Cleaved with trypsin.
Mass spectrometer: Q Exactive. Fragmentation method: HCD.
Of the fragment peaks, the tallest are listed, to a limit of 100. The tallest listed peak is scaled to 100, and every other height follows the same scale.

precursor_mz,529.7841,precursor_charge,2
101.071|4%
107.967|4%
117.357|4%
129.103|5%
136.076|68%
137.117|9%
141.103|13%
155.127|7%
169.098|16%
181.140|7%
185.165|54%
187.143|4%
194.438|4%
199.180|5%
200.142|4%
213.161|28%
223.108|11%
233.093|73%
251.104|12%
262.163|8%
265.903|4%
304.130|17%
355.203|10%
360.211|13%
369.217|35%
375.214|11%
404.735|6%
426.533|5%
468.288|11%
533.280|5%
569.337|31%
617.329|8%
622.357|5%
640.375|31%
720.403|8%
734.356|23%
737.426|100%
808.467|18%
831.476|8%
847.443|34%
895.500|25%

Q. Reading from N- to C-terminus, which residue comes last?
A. The residue is arginine (R).

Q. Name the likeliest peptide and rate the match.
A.
1) YSAPATLSSR[+6.0201] (confidence 0.99)

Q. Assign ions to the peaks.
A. [(136.076, "imm. Y"), (141.103, "int AP-CO"), (169.098, "int AP"), (181.140, "y1"), (223.108, "a2"), (233.093, "b2-H2O"), (251.104, "b2"), (304.130, "b3-H2O"), (355.203, "y3"), (360.211, "y7-H2O^2"), (369.217, "y7^2"), (404.735, "y8^2"), (468.288, "y4"), (569.337, "y5"), (622.357, "y6-H2O"), (640.375, "y6"), (720.403, "y7-NH3"), (737.426, "y7"), (808.467, "y8"), (895.500, "y9")]

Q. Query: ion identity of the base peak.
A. The peak at m/z 737.426 comes from y7, that is, the last 7 residues (PATLSSR), charge 1+.

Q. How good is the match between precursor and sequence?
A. +3.5 ppm, based on a calculated m/z of 529.7823.

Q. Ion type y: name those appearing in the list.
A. y1, y3, y4, y5, y6, y7, y8 and y9.

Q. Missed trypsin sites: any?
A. Missed cleavages: none.